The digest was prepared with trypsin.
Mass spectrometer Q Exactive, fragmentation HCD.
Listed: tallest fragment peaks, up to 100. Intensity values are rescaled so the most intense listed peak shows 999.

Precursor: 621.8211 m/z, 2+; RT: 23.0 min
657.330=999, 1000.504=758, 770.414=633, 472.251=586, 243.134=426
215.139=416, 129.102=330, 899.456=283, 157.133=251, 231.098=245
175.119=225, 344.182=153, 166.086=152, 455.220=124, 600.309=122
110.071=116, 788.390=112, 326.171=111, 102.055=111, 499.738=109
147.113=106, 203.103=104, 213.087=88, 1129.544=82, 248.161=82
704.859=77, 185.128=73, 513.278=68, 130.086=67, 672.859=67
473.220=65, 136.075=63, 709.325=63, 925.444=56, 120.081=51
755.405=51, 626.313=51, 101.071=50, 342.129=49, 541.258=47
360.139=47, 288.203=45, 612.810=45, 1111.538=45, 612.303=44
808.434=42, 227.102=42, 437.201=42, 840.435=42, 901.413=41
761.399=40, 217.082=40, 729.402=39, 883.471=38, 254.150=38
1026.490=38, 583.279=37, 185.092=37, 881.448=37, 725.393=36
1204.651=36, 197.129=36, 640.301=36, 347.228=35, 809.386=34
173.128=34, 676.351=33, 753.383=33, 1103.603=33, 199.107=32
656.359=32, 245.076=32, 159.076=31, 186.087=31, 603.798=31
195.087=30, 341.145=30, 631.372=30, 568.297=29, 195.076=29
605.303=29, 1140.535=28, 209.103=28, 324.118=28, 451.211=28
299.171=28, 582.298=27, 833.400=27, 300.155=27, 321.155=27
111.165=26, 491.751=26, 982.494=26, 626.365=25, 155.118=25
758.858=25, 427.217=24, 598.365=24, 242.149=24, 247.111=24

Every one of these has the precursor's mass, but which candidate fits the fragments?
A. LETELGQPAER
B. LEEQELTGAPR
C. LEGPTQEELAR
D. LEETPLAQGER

A = LETELGQPAER.

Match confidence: 99%
Marked peaks:
101.071,imm. Q
102.055,imm. E
175.119,y1
186.087,int GQ
203.103,int ET-CO
213.087,int ET-H2O
215.139,a2
231.098,int ET
243.134,b2
299.171,int LGQ
300.155,int ELG
326.171,b3-H2O
342.129,int ETE-H2O
344.182,b3
360.139,int ETE
472.251,y4
473.220,b4
491.751,y9-H2O++
568.297,b5-H2O
582.298,y5-H2O
583.279,y5-NH3
600.309,y5
612.810,precursor-H2O++
640.301,y6-NH3
657.330,y6
753.383,b7-H2O
770.414,y7
881.448,y8-H2O
899.456,y8
982.494,y9-H2O
1000.504,y9
1111.538,y10-H2O
1129.544,y10